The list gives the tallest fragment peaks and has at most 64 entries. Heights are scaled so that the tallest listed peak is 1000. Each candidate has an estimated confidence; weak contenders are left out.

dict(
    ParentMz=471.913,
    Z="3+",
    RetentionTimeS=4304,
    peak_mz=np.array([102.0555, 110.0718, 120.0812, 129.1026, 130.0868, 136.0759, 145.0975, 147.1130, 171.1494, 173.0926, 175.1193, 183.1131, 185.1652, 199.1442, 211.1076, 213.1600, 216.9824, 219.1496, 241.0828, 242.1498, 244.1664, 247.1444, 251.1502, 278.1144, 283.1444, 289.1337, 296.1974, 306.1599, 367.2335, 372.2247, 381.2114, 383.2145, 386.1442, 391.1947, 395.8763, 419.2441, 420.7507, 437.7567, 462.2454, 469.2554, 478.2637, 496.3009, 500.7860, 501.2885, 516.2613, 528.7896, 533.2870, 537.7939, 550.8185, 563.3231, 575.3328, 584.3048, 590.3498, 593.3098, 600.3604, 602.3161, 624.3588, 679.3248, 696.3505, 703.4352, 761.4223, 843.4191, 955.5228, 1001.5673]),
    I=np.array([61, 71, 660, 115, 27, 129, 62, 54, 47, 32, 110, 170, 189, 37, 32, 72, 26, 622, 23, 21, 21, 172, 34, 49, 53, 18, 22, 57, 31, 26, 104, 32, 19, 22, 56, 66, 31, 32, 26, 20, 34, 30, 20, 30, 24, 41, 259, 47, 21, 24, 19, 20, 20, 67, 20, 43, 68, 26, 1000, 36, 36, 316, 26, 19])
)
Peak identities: 102.0555 is imm. E, 110.0718 is imm. H, 175.1193 is y1, 183.1131 is a2, 211.1076 is b2, 381.2114 is y6(2+), 383.2145 is y3, 437.7567 is y7(2+), 496.3009 is y4, 516.2613 is b9(2+), 528.7896 is y9-H2O(2+), 537.7939 is y9(2+), 593.3098 is y10-H2O(2+), 602.3161 is y10(2+), 624.3588 is y5, 761.4223 is y6
Leading candidate: [Gln->pyro-Glu]-QVEEALHQLHAR (prob. 99%)
Molecular formula: C61H96N20O19; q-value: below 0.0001; Source protein: 26S proteasome non-ATPase regulatory subunit 9 (Psmd9, Q9CR00); Location: 92-103; Species: Mus musculus; Precursor neutral mass: 1412.717 Da; Stretches of unproven order: Q1-V2, E4-A5, H10-A11
Probably co-isolated: VFYNIMR, 2+, precursor 471.75. Ions: 247.1444 is b2, 306.1599 is y2, 419.2441 is y3, 533.2870 is y4, 696.3505 is y5, 843.4191 is y6

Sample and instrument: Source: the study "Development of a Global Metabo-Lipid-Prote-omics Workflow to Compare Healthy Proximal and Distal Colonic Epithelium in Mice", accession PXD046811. The origin of the sample is Mus musculus. Peptides were generated by digestion with trypsin. The mass spectrometer used was Q Exactive HF-X, with HCD as the fragmentation method.